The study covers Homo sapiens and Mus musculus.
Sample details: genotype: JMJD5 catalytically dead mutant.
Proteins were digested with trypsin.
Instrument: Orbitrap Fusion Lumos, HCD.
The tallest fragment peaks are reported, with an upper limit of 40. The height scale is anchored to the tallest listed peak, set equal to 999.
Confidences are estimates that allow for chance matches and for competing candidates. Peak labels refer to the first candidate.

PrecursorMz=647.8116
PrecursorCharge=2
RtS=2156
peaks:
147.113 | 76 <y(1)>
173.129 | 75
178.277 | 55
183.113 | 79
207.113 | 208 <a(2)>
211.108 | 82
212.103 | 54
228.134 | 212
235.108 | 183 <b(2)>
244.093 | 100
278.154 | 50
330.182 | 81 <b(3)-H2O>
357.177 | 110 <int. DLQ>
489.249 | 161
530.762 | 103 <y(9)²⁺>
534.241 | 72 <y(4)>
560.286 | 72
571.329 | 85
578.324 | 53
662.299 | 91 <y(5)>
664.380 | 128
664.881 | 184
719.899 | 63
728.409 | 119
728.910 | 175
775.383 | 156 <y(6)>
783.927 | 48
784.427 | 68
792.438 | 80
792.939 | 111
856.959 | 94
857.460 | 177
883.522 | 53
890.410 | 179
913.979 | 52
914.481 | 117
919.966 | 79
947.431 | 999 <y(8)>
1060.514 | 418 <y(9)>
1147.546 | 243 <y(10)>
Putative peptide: FSIGDLQEEEK, 0.99
PTMs: none | Mass error: -0.2 ppm | Organism: Homo sapiens